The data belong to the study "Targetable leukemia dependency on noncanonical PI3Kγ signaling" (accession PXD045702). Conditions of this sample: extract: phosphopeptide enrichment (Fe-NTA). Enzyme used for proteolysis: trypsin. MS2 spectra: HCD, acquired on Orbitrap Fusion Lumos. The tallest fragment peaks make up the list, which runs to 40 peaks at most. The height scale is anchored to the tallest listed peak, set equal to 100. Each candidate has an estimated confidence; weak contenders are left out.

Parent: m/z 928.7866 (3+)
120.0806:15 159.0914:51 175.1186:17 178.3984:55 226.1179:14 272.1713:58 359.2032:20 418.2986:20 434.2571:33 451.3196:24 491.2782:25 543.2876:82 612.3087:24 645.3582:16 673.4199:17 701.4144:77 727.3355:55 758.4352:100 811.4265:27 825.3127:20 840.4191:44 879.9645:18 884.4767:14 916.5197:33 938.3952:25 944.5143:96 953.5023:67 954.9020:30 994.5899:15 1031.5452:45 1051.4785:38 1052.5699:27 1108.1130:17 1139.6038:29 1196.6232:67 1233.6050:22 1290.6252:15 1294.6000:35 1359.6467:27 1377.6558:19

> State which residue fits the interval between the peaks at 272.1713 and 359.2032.
Subtraction gives 87.0319, which matches the residue mass of serine (S) (87.0320).

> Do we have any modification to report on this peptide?
Yes. Present: a TMTpro tag on the N-terminus and phosphorylation on S19.

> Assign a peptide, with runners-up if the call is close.
1. [+304.2071]-EGPLGWSSDGSLGSVLLDS[+79.9663]PSSPR - firm

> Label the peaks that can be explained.
  175.1186 y1
  272.1713 y2
  359.2032 y3
  543.2876 y5
  825.3127 y7
  938.3952 y8
  1051.4785 y9
  1294.6000 y12
  434.2571 b1
  491.2782 b2
  701.4144 b4
  758.4352 b5
  944.5143 b6
  1031.5452 b7
  1233.6050 b9
  1290.6252 b10
  1377.6558 b11
  612.3087 y6-98
  727.3355 y7-98
  840.4191 y8-98
  953.5023 y9-98
  1052.5699 y10-98
  1139.6038 y11-98
  1196.6232 y12-98
  1359.6467 b11-18
  673.4199 a4
  916.5197 a6
  159.0914 immonium W